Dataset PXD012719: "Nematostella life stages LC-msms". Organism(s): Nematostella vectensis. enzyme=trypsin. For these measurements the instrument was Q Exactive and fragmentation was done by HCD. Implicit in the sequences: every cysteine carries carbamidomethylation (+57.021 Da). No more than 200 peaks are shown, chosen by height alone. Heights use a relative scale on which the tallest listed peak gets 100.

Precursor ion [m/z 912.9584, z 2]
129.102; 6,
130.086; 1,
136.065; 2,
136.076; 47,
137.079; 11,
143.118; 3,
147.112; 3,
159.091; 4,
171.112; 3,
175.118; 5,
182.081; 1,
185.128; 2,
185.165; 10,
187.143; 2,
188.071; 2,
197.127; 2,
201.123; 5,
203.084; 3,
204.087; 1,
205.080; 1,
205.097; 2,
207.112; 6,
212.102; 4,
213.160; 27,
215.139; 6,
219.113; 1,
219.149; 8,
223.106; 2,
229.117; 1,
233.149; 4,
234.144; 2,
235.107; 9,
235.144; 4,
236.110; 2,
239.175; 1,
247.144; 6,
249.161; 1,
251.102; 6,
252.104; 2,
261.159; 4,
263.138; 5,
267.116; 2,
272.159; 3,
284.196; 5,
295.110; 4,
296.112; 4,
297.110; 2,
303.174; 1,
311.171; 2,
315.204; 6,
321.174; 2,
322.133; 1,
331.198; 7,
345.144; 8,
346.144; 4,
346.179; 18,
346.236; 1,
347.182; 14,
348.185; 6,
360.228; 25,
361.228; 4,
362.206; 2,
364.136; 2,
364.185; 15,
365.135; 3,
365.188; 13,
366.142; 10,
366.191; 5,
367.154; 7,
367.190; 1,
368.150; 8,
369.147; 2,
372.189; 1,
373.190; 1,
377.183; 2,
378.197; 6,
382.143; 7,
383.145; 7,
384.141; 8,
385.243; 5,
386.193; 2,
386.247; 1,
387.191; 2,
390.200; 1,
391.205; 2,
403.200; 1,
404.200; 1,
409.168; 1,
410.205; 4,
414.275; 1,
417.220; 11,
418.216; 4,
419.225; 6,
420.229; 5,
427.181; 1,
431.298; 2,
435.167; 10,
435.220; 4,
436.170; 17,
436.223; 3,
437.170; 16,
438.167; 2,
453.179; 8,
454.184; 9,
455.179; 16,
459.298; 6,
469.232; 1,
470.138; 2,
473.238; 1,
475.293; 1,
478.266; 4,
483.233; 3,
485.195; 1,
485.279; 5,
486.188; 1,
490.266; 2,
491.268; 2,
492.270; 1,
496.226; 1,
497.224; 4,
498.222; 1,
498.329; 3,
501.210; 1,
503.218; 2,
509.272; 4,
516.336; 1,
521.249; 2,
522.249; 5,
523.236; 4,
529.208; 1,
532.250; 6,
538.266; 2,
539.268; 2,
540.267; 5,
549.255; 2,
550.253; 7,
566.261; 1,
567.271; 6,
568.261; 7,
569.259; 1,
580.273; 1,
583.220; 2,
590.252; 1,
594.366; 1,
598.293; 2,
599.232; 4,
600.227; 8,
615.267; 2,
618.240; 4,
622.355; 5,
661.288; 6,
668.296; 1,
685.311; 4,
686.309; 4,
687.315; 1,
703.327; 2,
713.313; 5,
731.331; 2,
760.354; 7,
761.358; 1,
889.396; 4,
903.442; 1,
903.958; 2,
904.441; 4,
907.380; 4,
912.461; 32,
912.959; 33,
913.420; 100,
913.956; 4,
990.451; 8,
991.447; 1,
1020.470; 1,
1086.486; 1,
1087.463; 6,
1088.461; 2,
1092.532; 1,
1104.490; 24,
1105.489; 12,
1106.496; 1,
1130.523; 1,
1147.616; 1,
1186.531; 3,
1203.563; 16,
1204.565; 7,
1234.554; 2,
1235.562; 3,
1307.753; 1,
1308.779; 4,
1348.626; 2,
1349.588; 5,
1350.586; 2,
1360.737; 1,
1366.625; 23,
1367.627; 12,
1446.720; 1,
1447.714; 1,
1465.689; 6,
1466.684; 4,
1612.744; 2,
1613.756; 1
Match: VLFVYVNTEVEDNQR - almost certain
Calculated monoisotopic mass: 1823.9054 Da
Precursor error: -1.7 ppm
Matched intensity: 34%
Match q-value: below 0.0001
Order not fixed by the main ion series: V1-L2
What each peak is:
- Y immonium, 136.076
- Y immonium isotope, 137.079
- y1, 175.118
- a2, 185.165
- b2, 213.160
- y2, 303.174
- b3, 360.228
- b3 isotope, 361.228
- VYV internal, 362.206
- YVN internal, 377.183
- FVY internal, 410.205
- y3, 417.220
- a4, 431.298
- b4, 459.298
- FVYV internal, 509.272
- y4, 532.250
- a5, 594.366
- b5, 622.355
- y5, 661.288
- y6, 760.354
- y6 isotope, 761.358
- y7, 889.396
- p-H2O++, 903.958
- p-NH3++, 904.441
- p++, 912.959
- y8, 990.451
- y8 isotope, 991.447
- y9-H2O, 1086.486
- y9-NH3, 1087.463
- y9-NH3 isotope, 1088.461
- y9, 1104.490
- y9 isotope, 1105.489
- y9 2nd isotope, 1106.496
- b10-NH3, 1147.616
- y10-NH3, 1186.531
- y10, 1203.563
- y10 isotope, 1204.565
- y11-H2O, 1348.626
- y11-NH3, 1349.588
- y11-NH3 isotope, 1350.586
- y11, 1366.625
- y11 isotope, 1367.627
- y12, 1465.689
- y12 isotope, 1466.684
- y13, 1612.744
- y13 isotope, 1613.756